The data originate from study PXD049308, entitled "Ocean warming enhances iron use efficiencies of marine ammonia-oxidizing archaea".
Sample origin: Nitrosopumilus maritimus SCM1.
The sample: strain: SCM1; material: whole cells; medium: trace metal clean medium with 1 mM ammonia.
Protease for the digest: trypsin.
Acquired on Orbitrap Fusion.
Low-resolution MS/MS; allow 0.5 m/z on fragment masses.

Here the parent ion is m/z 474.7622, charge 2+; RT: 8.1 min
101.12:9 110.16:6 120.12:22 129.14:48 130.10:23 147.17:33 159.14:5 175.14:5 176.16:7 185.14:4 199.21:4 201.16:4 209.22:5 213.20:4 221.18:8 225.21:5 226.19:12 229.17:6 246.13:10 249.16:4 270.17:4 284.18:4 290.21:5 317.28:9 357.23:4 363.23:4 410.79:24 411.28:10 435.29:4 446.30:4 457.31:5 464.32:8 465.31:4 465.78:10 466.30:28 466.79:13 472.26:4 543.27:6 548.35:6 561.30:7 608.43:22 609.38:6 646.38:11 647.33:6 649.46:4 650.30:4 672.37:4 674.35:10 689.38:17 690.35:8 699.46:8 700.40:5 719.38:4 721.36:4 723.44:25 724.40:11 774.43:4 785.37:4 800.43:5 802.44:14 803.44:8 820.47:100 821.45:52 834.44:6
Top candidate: KPDGSFGIK, probability 99%
PTMs: none
Matched intensity: 63%
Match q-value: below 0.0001
Protein match: Oxidoreductase FAD/NAD(P)-binding domain protein (Nmar_0267, A9A335)
Taxon: Nitrosopumilus maritimus
Stretches of unproven order: G4-S5
Ions assigned:
101.12 9 a1
110.16 6 n/a
120.12 22 imm(F)
129.14 48 y1-H2O
130.10 23 n/a
147.17 33 y1
159.14 5 n/a
175.14 5 n/a
176.16 7 n/a
185.14 4 n/a
199.21 4 n/a
201.16 4 n/a
209.22 5 b2-NH3
213.20 4 n/a
221.18 8 n/a
225.21 5 n/a
226.19 12 b2
229.17 6 n/a
246.13 10 n/a
249.16 4 n/a
270.17 4 n/a
284.18 4 n/a
290.21 5 n/a
317.28 9 y3
357.23 4 n/a
363.23 4 n/a
410.79 24 y8++
411.28 10 n/a
435.29 4 n/a
446.30 4 y4-H2O
457.31 5 a5
464.32 8 y4
465.31 4 n/a
465.78 10 parent-H2O++
466.30 28 n/a
466.79 13 n/a
472.26 4 n/a
543.27 6 n/a
548.35 6 n/a
561.30 7 n/a
608.43 22 y6
609.38 6 y6 iso1
646.38 11 n/a
647.33 6 n/a
649.46 4 n/a
650.30 4 n/a
672.37 4 b7-NH3
674.35 10 n/a
689.38 17 b7
690.35 8 b7 iso1
699.46 8 n/a
700.40 5 n/a
719.38 4 n/a
721.36 4 n/a
723.44 25 y7
724.40 11 y7 iso1
774.43 4 a8
785.37 4 b8-NH3
800.43 5 n/a
802.44 14 b8
803.44 8 n/a
820.47 100 y8
821.45 52 y8 iso1
834.44 6 n/a